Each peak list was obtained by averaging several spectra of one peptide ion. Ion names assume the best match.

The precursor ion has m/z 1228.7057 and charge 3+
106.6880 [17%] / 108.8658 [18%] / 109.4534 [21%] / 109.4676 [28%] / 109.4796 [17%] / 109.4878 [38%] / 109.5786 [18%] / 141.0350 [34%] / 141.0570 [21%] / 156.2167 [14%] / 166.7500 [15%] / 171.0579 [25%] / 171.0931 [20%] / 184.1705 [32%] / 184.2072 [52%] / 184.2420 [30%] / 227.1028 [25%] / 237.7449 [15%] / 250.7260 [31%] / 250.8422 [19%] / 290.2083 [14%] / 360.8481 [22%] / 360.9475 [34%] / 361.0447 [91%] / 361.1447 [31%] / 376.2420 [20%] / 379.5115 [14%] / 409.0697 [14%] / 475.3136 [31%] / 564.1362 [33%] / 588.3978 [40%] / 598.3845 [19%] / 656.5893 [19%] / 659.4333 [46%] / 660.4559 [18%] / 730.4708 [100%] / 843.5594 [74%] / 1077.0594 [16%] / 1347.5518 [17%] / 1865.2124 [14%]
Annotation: [(598.3845, "y2+"), (376.2420, "b1+"), (475.3136, "b2+"), (588.3978, "b3+"), (659.4333, "b4+"), (730.4708, "b5+"), (843.5594, "b6+")]
Best match: (itraq8)-AVLAALPSIFPQIESVLLSPQEPFPHFK(itraq8)
How sure: 90%
Mods: an iTRAQ 8-plex tag on the N-terminus and an iTRAQ 8-plex tag on K28
Elemental formula: C162[13C]14H275N39[15N]2O44
Calculated mass: 3683.0952 Da
Species: Arabidopsis thaliana
Order taken from the database: P7-H26, F27-K28

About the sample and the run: Taxonomy: Arabidopsis thaliana. The fragments were produced by HCD.